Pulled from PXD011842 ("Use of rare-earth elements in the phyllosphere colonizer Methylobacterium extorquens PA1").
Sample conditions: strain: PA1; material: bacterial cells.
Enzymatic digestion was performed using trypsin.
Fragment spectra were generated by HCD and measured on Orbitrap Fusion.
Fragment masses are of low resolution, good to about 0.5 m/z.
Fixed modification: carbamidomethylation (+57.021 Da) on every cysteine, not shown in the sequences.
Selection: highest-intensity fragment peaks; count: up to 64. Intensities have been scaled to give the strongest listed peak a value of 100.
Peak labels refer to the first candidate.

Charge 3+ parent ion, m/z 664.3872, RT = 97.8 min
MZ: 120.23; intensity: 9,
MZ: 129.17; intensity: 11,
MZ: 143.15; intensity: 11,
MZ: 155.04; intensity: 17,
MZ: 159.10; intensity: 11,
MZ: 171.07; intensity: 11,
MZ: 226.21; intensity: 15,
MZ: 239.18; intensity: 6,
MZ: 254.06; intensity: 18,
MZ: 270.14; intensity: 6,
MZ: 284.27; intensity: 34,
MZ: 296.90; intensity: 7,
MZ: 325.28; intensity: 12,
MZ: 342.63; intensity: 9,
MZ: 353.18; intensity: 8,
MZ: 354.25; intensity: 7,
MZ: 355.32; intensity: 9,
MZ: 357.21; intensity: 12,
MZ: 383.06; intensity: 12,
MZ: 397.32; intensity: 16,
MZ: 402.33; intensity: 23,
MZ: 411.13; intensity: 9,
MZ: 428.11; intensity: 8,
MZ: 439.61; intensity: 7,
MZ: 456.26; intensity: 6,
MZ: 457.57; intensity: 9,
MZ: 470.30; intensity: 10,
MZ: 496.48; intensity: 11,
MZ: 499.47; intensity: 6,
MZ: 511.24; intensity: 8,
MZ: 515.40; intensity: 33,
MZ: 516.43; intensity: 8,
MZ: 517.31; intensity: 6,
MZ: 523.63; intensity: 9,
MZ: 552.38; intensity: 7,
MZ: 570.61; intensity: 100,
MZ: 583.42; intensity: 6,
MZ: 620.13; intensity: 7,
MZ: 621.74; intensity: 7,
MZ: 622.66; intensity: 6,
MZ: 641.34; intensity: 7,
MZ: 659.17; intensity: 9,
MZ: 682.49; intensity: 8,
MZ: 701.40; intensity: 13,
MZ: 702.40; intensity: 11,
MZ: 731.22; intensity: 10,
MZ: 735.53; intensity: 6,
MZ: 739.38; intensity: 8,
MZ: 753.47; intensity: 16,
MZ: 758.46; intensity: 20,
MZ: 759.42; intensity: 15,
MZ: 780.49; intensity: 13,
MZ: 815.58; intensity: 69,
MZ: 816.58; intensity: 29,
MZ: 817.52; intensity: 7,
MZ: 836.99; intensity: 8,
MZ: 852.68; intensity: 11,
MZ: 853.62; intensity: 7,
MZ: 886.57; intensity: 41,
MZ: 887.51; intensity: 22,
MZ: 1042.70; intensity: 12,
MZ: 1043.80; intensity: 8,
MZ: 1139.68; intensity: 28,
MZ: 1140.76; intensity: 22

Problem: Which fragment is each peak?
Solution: 402.33 y3 +QVR, 515.40 y4 +I, 701.40 y5 +W, 758.46 y6 +G, 815.58 y7 +G, 886.57 y8 +A, 1042.70 y10 +GV, 1139.68 y11 +P, 570.61 y11(2+), 620.13 y12(2+) +V, 171.07 b2 +GL, 284.27 b3 +I, 397.32 b4 +L, 496.48 b5 +V, 682.49 b7 +EG, 753.47 b8 +A, 852.68 b9 +V, 735.53 b8-18, 143.15 a2, 159.10 imm(W), 516.43 y4+i, 816.58 y7+i, 853.62 b9+i, 887.51 y8+i, 1043.80 y10+i, 1140.76 y11+i

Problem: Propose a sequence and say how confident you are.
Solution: GLILVEGAVPGVAGGWIQVR (firm, 99%)

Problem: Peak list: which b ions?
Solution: b2, b3, b4, b5, b7, b8 and b9.

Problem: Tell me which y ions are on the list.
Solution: y3, y4, y5, y6, y7, y8, y10, y11 and y12.